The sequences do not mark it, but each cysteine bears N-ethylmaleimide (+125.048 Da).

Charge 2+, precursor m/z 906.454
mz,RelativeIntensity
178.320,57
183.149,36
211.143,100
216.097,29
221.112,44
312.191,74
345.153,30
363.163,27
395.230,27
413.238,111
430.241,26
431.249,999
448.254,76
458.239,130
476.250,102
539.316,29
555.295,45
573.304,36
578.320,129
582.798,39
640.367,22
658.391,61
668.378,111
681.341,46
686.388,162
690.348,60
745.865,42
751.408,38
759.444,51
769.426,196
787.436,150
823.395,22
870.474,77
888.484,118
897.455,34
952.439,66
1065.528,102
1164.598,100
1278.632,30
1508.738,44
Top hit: HLEGLSGEEIVNTELAT
Confidence: 90%
Modifications: none | Share of listed intensity explained: 16% | Observed mass: 1810.893 Da | Order not shown by the fragments: H1-E8, L15-T17
Annotation: 582.798 b11²⁺; 681.341 b13-H2O²⁺; 690.348 b13²⁺; 745.865 b14-H2O²⁺; 823.395 b8; 897.455 parent-H2O²⁺; 952.439 b9; 1065.528 b10; 1164.598 b11; 1278.632 b12; 1508.738 b14

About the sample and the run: Organisms in this study: Yarrowia lipolytica and Rhodotorula toruloides. Conditions of this sample: strain: IFO0880; material: cells; method: label-free data-dependent acquisition, Orbitrap Fusion Lumos. Digestion of the proteins employed trypsin. Fragmentation mode: HCD.